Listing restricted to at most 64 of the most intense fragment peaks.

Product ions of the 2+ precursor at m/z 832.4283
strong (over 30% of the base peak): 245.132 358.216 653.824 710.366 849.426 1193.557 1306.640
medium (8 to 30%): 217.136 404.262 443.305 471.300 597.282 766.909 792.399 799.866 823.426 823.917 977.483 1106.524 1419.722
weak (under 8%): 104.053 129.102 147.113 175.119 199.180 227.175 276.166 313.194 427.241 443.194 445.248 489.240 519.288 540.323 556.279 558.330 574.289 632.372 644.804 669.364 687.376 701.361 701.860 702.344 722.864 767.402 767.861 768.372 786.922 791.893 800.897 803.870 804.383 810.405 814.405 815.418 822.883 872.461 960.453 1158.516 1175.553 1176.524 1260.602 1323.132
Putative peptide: MLLISEQGC(+57.02)LDKTR - almost certain, 99%
Modified residues: carbamidomethylation on C9 | Chemical formula: C69H122N20O23S2 | Monoisotopic mass: 1662.8433 Da | Precursor error: -0.8 ppm | Explained intensity: 88% | Bonds covered: 13 of 13 | Measured neutral mass: 1662.842 Da
Peaks accounted for: [(104.053, "M immonium"), (175.119, "y1"), (199.180, "internal LL-CO"), (217.136, "a2"), (227.175, "internal LL"), (245.132, "b2"), (276.166, "y2"), (358.216, "b3"), (404.262, "y3"), (443.305, "a4"), (471.300, "b4"), (489.240, "y8^2"), (519.288, "y4"), (540.323, "b5-H2O"), (558.330, "b5"), (597.282, "y10^2"), (632.372, "y5"), (653.824, "y11^2"), (669.364, "b6-H2O"), (687.376, "b6"), (701.361, "y12-H2O^2"), (701.860, "y12-NH3^2"), (710.366, "y12^2"), (766.909, "y13^2"), (792.399, "y6"), (823.426, "prec-H2O^2"), (823.917, "prec-NH3^2"), (849.426, "y7"), (872.461, "b8"), (960.453, "y8-NH3"), (977.483, "y8"), (1106.524, "y9"), (1175.553, "y10-H2O"), (1176.524, "y10-NH3"), (1193.557, "y10"), (1260.602, "b11"), (1306.640, "y11"), (1419.722, "y12")]

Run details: Experimental condition: run type: standard. Fragmentation was carried out by HCD. No biological sample was used; the peptides were synthesised.